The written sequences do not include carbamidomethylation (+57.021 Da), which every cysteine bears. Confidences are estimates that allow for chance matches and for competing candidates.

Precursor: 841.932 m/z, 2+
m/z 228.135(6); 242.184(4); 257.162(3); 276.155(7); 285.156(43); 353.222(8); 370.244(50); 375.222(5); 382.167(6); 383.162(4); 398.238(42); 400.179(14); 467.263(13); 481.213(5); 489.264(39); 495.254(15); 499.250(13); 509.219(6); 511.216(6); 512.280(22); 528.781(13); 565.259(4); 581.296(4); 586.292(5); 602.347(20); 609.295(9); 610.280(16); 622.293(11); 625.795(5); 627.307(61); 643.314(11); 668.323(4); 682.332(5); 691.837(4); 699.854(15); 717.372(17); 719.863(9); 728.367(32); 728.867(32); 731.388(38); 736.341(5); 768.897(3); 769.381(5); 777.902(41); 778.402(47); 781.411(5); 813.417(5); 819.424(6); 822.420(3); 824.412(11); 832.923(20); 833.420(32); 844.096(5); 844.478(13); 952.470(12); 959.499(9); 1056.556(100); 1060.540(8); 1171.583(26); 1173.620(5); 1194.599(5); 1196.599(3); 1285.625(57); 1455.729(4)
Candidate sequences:
* GAVGINDPDIEINVEK (very strong, 99%)
Chemical formula: C72H119N19O27
Theoretical neutral mass: 1681.8523 Da
Share of listed intensity explained: 84%
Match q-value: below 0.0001
Precursor neutral mass: 1681.849 Da
Residues whose order the peaks leave open: E15-K16
Annotation: 1056.556 = y9 | 627.307 = b7 | 1285.625 = y11 | 370.244 = a5 | 778.402 = y14^2 M+1 | 285.156 = b4 | 398.238 = b5 | 777.902 = y14^2 | 489.264 = y4 | 731.388 = y6 | 728.867 = y13^2 M+1 | 728.367 = y13^2 | 833.420 = parent-NH3^2 | 1171.583 = y10 | 512.280 = b6 | 832.923 = parent-H2O^2 | 602.347 = y5 | 610.280 = b7-NH3 | 699.854 = y12^2 | 495.254 = b6-NH3 | 400.179 = internal GIND | 528.781 = y9^2 | 844.478 = y7 | 952.470 = b10 | 643.314 = y11^2 | 609.295 = b7-H2O | 959.499 = y8 | 719.863 = y13-NH3^2 | 276.155 = y2 | 228.135 = b3 | 1194.599 = b12 | 813.417 = y15^2 | 375.222 = y3 | 769.381 = y14-NH3^2 | 586.292 = y10^2 | 1455.729 = y13 | 768.897 = y14-H2O^2 | 257.162 = a4

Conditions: The sample under study is from Flavobacterium sp. F52. The sample: material: whole cells; medium: minimal A medium with glucose. The proteins had been digested by trypsin. The mass spectrometer used for acquisition was Orbitrap Fusion.